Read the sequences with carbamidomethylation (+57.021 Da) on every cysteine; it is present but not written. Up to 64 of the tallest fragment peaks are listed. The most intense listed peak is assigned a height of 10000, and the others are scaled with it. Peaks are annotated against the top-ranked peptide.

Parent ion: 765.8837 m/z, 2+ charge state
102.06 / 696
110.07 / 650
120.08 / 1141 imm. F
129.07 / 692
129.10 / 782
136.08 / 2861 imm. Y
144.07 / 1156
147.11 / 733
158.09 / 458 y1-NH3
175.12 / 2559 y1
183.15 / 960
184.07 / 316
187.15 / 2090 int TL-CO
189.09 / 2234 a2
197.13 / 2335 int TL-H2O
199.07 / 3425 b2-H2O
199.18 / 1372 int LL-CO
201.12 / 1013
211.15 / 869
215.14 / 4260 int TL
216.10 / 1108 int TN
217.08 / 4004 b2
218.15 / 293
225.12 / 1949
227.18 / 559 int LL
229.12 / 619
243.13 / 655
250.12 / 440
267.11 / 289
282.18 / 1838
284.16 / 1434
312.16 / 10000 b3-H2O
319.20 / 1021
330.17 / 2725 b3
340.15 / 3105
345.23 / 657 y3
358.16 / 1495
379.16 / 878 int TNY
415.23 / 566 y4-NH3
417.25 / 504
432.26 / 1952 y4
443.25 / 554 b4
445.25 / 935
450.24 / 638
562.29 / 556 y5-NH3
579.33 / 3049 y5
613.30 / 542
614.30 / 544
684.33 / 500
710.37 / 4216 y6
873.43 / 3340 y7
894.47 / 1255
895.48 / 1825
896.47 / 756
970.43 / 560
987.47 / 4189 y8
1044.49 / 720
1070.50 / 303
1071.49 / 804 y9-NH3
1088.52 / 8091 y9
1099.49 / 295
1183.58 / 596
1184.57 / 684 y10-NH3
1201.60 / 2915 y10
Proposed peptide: DTLLTNYMFSGLR
Chance of being right: 0.99
Mods: none | Elemental formula: C68H107N17O21S | Theoretical neutral mass: 1529.7548 Da | From protein: Mitochondrial import receptor subunit tom40 (tom40, P24391) | Taxon: Neurospora crassa | Measured neutral mass: 1529.753 Da

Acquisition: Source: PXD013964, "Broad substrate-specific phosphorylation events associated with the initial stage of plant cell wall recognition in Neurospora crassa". Sample organism: Neurospora crassa. The sample: strain: FGSC 2489; genotype: wild type; medium: Vogel's salts, pre-grown on 2% sucrose; treatment: D-galacturonic acid + L-rhamnose; dose: 1 mM each; time: 2 minute. Digestion enzyme: trypsin. The data come from Q Exactive.